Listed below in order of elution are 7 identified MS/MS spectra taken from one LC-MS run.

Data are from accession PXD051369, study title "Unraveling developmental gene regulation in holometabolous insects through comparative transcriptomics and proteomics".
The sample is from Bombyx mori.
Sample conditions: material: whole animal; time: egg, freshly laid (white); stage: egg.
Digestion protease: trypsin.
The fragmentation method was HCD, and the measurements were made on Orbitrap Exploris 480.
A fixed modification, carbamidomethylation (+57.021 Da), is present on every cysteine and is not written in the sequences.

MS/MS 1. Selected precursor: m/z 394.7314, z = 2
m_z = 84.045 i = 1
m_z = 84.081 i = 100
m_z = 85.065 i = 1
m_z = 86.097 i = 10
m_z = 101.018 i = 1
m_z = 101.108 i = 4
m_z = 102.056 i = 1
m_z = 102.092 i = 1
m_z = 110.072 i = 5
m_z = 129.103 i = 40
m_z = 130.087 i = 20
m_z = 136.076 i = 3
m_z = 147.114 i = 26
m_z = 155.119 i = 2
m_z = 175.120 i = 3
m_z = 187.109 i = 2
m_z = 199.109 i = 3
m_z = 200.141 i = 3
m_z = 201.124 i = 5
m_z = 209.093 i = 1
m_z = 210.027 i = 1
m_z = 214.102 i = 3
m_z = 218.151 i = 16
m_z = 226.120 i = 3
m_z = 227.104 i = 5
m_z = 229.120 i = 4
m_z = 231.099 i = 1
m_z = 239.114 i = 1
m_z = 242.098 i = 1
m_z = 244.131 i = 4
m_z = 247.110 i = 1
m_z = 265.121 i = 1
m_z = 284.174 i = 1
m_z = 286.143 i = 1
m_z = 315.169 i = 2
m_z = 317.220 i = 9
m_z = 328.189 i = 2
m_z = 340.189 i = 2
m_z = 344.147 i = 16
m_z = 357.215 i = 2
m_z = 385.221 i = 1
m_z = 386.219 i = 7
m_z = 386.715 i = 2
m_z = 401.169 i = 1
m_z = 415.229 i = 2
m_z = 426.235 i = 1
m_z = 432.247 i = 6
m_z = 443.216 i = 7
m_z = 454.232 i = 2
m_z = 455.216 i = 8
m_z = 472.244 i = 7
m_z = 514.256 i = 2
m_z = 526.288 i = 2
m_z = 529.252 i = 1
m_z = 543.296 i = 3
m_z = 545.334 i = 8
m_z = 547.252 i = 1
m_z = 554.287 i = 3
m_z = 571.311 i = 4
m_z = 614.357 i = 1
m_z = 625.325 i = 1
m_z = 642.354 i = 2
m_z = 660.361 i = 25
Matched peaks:
- 147.114: y1 +K
- 218.151: y2 +A
- 317.220: y3 +V
- 432.247: y4 +D
- 545.334: y5 +I
- 660.361: y6 +D
- 244.131: b2 +KD
- 357.215: b3 +I
- 472.244: b4 +D
- 571.311: b5 +V
- 642.354: b6 +A
- 129.103: y1-H2O
- 130.087: y1-NH3
- 200.141: y2-H2O
- 201.124: y2-NH3
- 226.120: b2-H2O
- 227.104: b2-NH3
- 340.189: b3-NH3
- 454.232: b4-H2O
- 455.216: b4-NH3
- 554.287: b5-NH3
- 625.325: b6-NH3
- 101.108: a1
- 614.357: a6
- 386.219: precursor-NH3++
- 229.120: internal-DI
- 286.143: internal-DVA
- 328.189: internal-IDV
- 344.147: internal-DID
- 443.216: internal-DIDV
- 84.081: imm. K-NH3
- 86.097: imm. L/I
Candidate sequences:
#1 KDIDVAK, firm
Modified residues: none; Molecular formula: C34H61N9O12; Bond coverage: 6 of 6

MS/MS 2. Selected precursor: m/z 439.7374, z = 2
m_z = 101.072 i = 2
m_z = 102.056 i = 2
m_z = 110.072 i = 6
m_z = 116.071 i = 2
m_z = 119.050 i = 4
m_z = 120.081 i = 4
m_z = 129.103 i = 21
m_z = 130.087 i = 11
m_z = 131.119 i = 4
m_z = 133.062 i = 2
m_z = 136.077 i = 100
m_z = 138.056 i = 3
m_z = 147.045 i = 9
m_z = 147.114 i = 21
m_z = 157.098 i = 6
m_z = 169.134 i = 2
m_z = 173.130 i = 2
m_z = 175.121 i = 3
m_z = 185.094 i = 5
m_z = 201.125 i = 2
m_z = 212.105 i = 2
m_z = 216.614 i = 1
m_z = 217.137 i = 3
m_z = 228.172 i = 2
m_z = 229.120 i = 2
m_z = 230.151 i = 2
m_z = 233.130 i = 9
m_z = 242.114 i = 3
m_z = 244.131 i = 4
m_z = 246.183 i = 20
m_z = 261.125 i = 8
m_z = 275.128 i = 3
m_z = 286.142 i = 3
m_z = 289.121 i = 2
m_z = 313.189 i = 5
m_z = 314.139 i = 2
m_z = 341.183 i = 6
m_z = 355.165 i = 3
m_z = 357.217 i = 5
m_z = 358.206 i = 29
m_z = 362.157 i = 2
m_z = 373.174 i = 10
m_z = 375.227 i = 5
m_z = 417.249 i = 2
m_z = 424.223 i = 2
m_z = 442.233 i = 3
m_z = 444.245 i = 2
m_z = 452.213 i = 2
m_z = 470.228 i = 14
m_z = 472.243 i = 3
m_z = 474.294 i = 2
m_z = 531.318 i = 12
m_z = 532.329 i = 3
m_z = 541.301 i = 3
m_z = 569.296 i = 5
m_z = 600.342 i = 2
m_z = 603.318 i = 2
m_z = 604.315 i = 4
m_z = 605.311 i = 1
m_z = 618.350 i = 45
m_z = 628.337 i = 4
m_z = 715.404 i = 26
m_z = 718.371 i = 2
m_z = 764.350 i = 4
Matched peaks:
- 147.114: y1 +K
- 246.183: y2 +V
- 375.227: y3 +E
- 474.294: y4 +V
- 531.318: y5 +G
- 618.350: y6 +S
- 715.404: y7 +P
- 358.206: y7++
- 261.125: b2 +YP
- 129.103: y1-H2O
- 130.087: y1-NH3
- 228.172: y2-H2O
- 357.217: y3-H2O
- 600.342: y6-H2O
- 233.130: a2
- 157.098: internal-GV
- 185.094: internal-PS
- 201.125: internal-VE-CO
- 229.120: internal-VE
- 242.114: internal-PSG
- 244.131: internal-SGV
- 286.142: internal-GVE
- 341.183: internal-PSGV
- 373.174: internal-SGVE
- 470.228: internal-PSGVE
- 569.296: internal-PSGVEV
- 102.056: imm. E
- 136.077: imm. Y
Candidate sequences:
#1 YPSGVEVK, firm
Modified residues: none; Molecular formula: C40H63N9O13; Bond coverage: 7 of 7

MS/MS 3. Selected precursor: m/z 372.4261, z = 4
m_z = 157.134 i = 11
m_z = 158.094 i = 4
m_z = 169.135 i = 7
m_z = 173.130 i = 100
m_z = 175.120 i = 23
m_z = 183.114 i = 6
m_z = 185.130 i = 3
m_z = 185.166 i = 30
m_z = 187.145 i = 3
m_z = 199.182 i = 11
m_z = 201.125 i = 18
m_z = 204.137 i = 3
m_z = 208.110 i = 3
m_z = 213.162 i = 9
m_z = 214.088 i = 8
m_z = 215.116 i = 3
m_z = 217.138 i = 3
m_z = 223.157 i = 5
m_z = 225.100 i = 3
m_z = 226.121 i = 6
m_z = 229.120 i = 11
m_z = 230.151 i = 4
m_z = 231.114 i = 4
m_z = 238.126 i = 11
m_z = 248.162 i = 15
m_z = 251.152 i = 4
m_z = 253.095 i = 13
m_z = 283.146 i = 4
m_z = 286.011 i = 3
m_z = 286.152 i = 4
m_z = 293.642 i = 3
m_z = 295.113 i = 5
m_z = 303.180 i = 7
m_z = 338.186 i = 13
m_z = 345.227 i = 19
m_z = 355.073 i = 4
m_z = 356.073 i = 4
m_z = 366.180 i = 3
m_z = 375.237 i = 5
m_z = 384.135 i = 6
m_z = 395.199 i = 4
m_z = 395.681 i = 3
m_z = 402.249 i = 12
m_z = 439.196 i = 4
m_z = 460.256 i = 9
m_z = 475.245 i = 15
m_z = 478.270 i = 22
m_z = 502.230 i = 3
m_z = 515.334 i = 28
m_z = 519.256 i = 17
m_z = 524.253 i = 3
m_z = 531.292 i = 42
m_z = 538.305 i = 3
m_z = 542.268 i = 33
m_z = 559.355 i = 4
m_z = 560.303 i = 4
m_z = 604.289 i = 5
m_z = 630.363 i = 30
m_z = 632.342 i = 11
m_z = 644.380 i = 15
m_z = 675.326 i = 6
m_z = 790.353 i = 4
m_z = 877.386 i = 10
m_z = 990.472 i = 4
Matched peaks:
- 175.120: y1 +R
- 338.186: y2 +Y
- 475.245: y3 +H
- 238.126: y3++
- 604.289: y4 +E
- 675.326: y5 +A
- 790.353: y6 +D
- 395.681: y6++
- 877.386: y7 +S
- 439.196: y7++
- 990.472: y8 +L
- 158.094: y1-NH3
- 293.642: y4-H2O++
- 217.138: a2
Candidate sequences:
#1 LMDHLSDAEHYR, firm
Modified residues: none; Molecular formula: C63H95N19O21S; Bond coverage: 8 of 11

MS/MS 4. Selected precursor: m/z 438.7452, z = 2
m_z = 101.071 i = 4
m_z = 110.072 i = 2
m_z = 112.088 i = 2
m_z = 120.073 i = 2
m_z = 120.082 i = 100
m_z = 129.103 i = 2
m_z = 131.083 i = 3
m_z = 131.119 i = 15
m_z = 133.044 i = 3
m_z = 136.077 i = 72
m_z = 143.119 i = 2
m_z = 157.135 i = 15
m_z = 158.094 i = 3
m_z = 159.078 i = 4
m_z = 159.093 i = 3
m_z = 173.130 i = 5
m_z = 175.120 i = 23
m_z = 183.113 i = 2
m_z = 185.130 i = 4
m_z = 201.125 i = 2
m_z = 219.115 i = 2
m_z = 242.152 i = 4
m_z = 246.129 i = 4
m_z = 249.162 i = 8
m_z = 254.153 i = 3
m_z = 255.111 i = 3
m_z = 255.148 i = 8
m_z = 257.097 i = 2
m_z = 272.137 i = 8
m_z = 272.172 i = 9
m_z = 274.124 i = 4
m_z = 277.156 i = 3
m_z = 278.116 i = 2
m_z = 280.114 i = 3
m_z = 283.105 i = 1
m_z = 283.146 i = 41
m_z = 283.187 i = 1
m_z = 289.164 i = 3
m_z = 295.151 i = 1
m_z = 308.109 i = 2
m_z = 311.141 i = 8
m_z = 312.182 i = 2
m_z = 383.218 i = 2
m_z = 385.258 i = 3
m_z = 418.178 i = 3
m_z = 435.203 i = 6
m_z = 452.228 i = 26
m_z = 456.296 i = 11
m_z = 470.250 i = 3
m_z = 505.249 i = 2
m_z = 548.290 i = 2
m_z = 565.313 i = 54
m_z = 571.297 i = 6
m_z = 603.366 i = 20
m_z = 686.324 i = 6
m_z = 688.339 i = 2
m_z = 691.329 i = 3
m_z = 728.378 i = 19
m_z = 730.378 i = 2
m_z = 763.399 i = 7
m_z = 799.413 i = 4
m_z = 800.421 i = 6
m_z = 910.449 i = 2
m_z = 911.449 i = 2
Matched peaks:
- 175.120: y1 +R
- 272.172: y2 +P
- 385.258: y3 +I
- 456.296: y4 +A
- 603.366: y5 +F
- 763.399: y6 +C
- 274.124: b2 +LC
- 158.094: y1-NH3
- 255.148: y2-NH3
- 246.129: a2
- 112.088: imm. R-NH3
- 120.082: imm. F
- 133.044: imm. C(cam)
Candidate sequences:
#1 LCFAIPR, firm
Modified residues: only the fixed ones; Molecular formula: C40H65N11O9S; Bond coverage: 6 of 6

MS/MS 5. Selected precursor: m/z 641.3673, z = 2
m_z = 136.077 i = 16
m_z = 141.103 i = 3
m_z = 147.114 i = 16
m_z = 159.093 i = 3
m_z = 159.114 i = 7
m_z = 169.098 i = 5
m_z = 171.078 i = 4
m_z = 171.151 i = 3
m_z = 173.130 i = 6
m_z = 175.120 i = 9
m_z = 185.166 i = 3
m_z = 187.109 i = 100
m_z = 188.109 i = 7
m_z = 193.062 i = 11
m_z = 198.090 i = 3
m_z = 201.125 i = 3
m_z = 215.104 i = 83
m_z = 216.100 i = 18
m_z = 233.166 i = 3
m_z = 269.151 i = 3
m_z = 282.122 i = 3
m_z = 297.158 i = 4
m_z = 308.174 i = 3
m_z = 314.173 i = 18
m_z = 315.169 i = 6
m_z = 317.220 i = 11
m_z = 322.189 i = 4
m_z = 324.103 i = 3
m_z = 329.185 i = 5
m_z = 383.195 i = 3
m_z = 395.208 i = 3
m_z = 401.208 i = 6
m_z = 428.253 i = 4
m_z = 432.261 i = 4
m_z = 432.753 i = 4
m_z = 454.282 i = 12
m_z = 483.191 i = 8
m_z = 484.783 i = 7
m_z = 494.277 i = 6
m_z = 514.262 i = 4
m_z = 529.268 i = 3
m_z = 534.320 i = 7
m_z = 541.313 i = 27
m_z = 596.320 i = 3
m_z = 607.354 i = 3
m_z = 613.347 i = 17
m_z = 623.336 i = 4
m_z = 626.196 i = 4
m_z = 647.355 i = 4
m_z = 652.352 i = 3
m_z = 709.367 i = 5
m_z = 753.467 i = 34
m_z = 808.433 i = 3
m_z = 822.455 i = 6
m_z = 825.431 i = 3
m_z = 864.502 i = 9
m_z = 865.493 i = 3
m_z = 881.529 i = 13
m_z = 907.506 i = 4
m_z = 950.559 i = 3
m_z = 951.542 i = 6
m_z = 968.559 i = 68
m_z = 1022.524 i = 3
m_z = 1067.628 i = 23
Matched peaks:
- 147.114: y1 +K
- 317.220: y3 +GI
- 454.282: y4 +H
- 541.313: y5 +S
- 753.467: y7 +LV
- 881.529: y8 +Q
- 968.559: y9 +S
- 484.783: y9++
- 1067.628: y10 +V
- 534.320: y10++
- 215.104: b2 +DV
- 314.173: b3 +V
- 401.208: b4 +S
- 529.268: b5 +Q
- 1022.524: b10
- 864.502: y8-NH3
- 432.261: y8-H2O++
- 432.753: y8-NH3++
- 383.195: b4-H2O
- 187.109: a2
- 198.090: internal-SQ-H2O
- 216.100: internal-SQ
- 282.122: internal-SHG
- 297.158: internal-VSQ-H2O
- 308.174: internal-HGI
- 315.169: internal-VSQ
- 329.185: internal-SQL
- 395.208: internal-SHGI
- 428.253: internal-VSQL
Candidate sequences:
#1 DVVSQLVSHGIK, firm
Modified residues: none; Molecular formula: C56H96N16O18; Bond coverage: 9 of 11

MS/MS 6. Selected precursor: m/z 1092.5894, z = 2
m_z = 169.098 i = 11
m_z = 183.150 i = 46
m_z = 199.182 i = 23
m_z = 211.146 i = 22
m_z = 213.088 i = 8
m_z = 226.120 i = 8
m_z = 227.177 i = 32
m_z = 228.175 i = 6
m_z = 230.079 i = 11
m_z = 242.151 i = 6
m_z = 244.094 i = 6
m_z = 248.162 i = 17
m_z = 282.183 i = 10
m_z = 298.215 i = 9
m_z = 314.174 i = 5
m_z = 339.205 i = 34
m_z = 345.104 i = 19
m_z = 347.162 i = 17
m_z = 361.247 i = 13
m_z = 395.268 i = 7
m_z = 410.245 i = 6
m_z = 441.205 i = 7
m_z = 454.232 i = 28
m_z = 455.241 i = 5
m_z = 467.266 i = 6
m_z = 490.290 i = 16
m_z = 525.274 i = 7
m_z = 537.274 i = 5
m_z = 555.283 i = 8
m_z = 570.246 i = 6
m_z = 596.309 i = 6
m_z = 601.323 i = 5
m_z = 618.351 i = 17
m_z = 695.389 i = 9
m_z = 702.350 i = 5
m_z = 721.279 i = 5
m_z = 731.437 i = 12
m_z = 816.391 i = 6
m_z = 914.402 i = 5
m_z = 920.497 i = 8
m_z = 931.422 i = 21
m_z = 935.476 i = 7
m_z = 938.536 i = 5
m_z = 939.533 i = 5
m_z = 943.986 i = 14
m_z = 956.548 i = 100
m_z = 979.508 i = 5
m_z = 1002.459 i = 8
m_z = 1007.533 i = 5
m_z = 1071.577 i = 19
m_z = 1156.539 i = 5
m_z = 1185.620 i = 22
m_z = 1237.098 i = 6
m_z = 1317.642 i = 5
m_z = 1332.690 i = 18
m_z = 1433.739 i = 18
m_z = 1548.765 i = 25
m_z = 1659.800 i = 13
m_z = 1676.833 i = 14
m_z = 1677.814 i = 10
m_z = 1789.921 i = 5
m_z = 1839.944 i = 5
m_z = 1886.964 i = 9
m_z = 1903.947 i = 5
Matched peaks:
- 248.162: y2 +TK
- 361.247: y3 +L
- 490.290: y4 +E
- 618.351: y5 +Q
- 731.437: y6 +L
- 956.548: y8 +PQ
- 1071.577: y9 +D
- 1185.620: y10 +N
- 1332.690: y11 +F
- 1433.739: y12 +T
- 1548.765: y13 +D
- 1676.833: y14 +Q
- 1789.921: y15 +I
- 1886.964: y16 +P
- 943.986: y16++
- 979.508: y17++ +A
- 227.177: b2 +LL
- 298.215: b3 +A
- 395.268: b4 +P
- 601.323: y5-NH3
- 938.536: y8-H2O
- 1659.800: y14-NH3
- 935.476: y16-NH3++
- 199.182: a2
- 169.098: internal-AP
- 183.150: internal-PI-CO
- 211.146: internal-PI
- 213.088: internal-DP
- 226.120: internal-PQ
- 230.079: internal-ND
- 242.151: internal-IQ
- 244.094: internal-QD
- 282.183: internal-LAP
- 339.205: internal-PIQ
- 410.245: internal-APIQ
- 454.232: internal-PIQD
- 467.266: internal-PQLQ
- 555.283: internal-PIQDT
- 596.309: internal-PQLQE
- 702.350: internal-PIQDTF
- 939.533: y8-H2O isotope
Candidate sequences:
#1 LLAPIQDTFNDPQLQELTK, firm
Modified residues: none; Molecular formula: C98H158N24O32; Bond coverage: 15 of 18

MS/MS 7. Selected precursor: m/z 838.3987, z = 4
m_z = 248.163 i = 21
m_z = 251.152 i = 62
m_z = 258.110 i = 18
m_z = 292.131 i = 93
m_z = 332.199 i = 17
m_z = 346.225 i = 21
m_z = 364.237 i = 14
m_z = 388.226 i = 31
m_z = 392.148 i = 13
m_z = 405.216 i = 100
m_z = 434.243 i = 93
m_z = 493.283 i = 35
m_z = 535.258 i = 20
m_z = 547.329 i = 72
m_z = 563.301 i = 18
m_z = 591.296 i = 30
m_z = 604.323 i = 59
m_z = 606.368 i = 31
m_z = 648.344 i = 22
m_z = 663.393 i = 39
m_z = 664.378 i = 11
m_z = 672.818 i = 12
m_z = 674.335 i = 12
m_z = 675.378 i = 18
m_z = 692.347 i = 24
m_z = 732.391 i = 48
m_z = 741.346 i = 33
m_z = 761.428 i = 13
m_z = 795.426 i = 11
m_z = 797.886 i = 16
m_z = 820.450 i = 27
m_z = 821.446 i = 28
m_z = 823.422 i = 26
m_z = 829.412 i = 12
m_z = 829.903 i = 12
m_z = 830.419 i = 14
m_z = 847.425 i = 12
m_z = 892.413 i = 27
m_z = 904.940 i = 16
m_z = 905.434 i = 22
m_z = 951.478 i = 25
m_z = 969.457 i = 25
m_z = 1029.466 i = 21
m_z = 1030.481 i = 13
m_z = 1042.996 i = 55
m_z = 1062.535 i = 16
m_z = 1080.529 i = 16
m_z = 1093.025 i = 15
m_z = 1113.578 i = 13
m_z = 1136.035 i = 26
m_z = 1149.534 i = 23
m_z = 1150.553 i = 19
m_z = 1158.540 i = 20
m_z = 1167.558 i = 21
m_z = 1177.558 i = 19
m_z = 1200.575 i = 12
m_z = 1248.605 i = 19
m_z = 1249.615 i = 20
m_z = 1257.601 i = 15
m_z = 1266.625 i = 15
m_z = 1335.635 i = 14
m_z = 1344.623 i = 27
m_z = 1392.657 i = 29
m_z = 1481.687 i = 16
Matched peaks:
- 604.323: y5
- 732.391: y7 +GA
- 892.413: y8 +C
- 1029.466: y9 +H
- 1158.540: y10 +E
- 1257.601: y11 +V
- 1344.623: y12 +S
- 672.818: y12++
- 1481.687: y13 +H
- 741.346: y13++
- 797.886: y14++ +L
- 847.425: y15++ +V
- 904.940: y16++ +D
- 969.457: y17++ +E
- 1042.996: y18++ +F
- 1136.035: y20++ +SV
- 1200.575: y21++ +E
- 251.152: b2 +HL
- 364.237: b3 +L
- 493.283: b4 +E
- 606.368: b5 +L
- 663.393: b6 +G
- 332.199: b6++
- 823.422: b7 +C
- 951.478: b8 +Q
- 1080.529: b9 +E
- 1167.558: b10 +S
- 1266.625: b11 +V
- 1335.635: y23-H2O++
- 346.225: b3-H2O
- 1062.535: b9-H2O
- 1149.534: b10-H2O
- 1150.553: b10-NH3
- 1248.605: b11-H2O
- 1249.615: b11-NH3
- 795.426: a7
- 258.110: internal-QE
- 392.148: internal-FED
- 905.434: y16++ isotope
Candidate sequences:
#1 HLLELGCQESVFEDVLHSVEHCGAPFQGR, firm
Modified residues: only the fixed ones; Molecular formula: C145H220N42O46S2; Bond coverage: 22 of 28